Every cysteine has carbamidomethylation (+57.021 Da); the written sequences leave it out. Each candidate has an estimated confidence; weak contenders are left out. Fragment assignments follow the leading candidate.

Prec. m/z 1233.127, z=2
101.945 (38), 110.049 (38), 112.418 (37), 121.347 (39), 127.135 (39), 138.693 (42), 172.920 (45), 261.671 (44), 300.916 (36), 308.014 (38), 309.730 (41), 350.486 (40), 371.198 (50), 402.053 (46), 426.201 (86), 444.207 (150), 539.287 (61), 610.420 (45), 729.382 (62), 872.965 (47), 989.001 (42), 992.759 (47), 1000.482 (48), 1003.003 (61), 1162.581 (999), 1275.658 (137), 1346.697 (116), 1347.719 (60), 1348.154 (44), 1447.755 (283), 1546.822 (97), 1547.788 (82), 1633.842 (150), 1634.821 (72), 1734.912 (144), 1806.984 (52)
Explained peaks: 444.207 b5-H2O, 1000.482 b11-H2O, 1162.581 y11, 1275.658 y12, 1346.697 y13, 1447.755 y14, 1546.822 y15, 1633.842 y16, 1734.912 y17
Proposed sequence: STATTPTATSVTAIPSSSLGTAWTR (0.90)
Modifications: none
Explained intensity: 61%
Bonds covered: 7 of 24
Residues whose order the peaks leave open: S1-A8, P15-R25

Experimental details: The sample derives from Homo sapiens. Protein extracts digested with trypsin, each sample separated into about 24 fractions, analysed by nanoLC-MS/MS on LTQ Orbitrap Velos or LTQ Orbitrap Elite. The digestion used trypsin. Frag. method: HCD.